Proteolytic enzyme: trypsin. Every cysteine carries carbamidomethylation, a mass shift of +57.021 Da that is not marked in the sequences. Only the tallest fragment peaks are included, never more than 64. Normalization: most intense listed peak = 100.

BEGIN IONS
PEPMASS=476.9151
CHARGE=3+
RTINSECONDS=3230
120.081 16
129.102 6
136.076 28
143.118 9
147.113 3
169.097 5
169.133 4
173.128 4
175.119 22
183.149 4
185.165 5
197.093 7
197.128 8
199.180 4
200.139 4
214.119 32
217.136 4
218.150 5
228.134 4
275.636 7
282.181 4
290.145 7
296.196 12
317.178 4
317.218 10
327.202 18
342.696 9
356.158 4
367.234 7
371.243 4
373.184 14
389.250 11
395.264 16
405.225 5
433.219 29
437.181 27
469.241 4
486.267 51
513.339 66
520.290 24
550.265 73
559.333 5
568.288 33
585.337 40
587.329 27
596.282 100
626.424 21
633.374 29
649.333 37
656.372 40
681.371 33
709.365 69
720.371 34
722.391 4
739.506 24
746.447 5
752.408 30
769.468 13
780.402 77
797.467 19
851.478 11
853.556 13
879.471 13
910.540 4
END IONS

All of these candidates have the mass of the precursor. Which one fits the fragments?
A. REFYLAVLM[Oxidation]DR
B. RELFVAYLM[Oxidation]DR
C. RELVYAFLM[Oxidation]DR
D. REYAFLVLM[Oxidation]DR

Option A: REFYLAVLM[Oxidation]DR. Matched b and y ions stand at 12 for A, 6 for B, 6 for C and 8 for D.

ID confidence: very strong
Peaks accounted for:
175.119	y1
290.145	y2
437.181	y3
550.265	y4
275.636	y4²⁺
649.333	y5
720.371	y6
433.219	b3
596.282	b4
709.365	b5
780.402	b6
879.471	b7
373.184	y3-CH4SO
486.267	y4-CH4SO
585.337	y5-CH4SO
656.372	y6-CH4SO
405.225	a3
568.288	a4
681.371	a5
752.408	a6
851.478	a7
120.081	immonium F
136.076	immonium Y
Probable second peptide in the scan: YRPVAPIIMITR/3 at m/z 477.28, with y3 389.250, y4 520.290, b5 587.329, y5 633.374, b7 797.467